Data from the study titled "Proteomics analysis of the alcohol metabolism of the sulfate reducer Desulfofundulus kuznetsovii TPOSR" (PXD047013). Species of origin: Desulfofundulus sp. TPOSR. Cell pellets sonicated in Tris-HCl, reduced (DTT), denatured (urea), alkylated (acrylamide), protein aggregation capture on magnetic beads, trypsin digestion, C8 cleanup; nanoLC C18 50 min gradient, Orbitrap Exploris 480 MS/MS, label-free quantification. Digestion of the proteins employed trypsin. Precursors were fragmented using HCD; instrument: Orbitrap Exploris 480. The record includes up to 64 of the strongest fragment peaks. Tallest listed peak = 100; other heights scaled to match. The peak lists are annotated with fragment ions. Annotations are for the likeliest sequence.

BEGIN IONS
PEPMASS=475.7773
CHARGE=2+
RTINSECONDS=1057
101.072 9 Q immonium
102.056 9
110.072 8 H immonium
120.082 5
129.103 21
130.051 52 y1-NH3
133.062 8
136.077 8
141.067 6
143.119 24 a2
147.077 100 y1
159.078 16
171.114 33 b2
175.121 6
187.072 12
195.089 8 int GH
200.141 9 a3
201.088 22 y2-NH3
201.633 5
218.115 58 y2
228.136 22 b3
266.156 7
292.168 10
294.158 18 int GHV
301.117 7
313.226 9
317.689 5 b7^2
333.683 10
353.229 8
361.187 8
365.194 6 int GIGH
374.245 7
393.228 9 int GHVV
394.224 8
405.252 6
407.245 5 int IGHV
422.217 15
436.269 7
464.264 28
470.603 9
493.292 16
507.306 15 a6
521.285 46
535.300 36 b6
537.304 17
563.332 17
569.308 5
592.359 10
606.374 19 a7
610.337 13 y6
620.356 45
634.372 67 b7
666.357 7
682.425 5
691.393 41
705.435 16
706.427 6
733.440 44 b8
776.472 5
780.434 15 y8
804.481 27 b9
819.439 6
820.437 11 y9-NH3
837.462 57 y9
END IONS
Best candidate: LGGIGHVVAQ, secure, 99%
Precursor mass error: +5.8 ppm | Share of listed intensity explained: 59% | Bonds covered: 8 of 9 | Residues whose order the peaks leave open: G5-H6